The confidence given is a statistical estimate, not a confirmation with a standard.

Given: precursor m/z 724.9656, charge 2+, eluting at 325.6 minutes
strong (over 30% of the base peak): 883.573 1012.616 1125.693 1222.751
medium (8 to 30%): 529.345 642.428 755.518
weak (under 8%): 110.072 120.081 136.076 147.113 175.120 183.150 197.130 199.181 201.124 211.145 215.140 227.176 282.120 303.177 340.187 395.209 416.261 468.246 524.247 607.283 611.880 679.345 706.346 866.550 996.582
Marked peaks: y1 at 175.120, int LP-CO at 183.150, a2 at 199.181, int LP at 211.145, b2 at 227.176, y2 at 303.177, int PLE at 340.187, y3 at 416.261, int PLEQ at 468.246, y4 at 529.345, y10++ at 611.880, y5 at 642.428, y6 at 755.518, y7-NH3 at 866.550, y7 at 883.573, y8 at 1012.616, y9 at 1125.693, y10 at 1222.751
Call: LLPLEQLLLLQR - firm
Mods: none
Molecular formula: C68H121N17O17
Calculated mass: 1447.9126 Da
Error: +2.8 ppm
Share of listed intensity explained: 90%
Cleavages seen: 10 of 11
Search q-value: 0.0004
Measured neutral mass: 1447.917 Da
Order not fixed by the main ion series: none

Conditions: Species listed for the study: Homo sapiens and Toxoplasma gondii RH. Sample conditions: strain: RH AP2XII-1 mAID / AP2XI-2 mAID; material: infected human foreskin fibroblast cells; genotype: AP2XII-1 and AP2XI-2 conditional double knockdown (auxin-inducible degron); treatment: indole-3-acetic acid (AP2 depletion); time: 48 h; medium: DMEM with 10% fetal bovine serum. enzyme=trypsin. These spectra were measured on Q Exactive HF.